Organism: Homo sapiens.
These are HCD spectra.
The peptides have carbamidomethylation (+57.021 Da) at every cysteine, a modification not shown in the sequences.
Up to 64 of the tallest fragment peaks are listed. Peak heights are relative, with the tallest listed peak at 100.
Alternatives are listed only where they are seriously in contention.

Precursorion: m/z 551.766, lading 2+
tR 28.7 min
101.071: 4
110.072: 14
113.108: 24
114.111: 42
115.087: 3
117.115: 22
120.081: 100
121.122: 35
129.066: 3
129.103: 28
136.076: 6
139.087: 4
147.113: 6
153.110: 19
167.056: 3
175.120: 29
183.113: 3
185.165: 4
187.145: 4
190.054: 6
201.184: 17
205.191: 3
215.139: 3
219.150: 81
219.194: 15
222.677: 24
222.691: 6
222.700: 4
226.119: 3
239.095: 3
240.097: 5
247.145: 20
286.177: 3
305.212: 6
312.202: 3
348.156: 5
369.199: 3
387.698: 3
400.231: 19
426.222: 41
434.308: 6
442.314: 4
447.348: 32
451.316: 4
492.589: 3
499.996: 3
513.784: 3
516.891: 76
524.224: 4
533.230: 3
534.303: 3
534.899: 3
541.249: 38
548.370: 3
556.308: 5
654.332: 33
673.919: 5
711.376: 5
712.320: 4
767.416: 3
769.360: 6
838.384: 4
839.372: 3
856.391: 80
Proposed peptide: FVSDLN[+0.9840]GGHR (99%)
Chemical formula: C47H71N15O16
Share of listed intensity explained: 48%
Cleavages seen: 7 of 9
From protein: Low-density lipoprotein receptor-related protein 2 (LRP2, P98164)
Peak assignments: immonium F (120.08), a2 (219.15), y8 (856.39), y4 (426.22), y5 (541.25), y6 (654.33), y1 (175.12), b2 (247.15), immonium H (110.07), y7 (769.36), y8-H2O (838.38), y5-NH3 (524.22), y8-NH3 (839.37), y3 (369.20)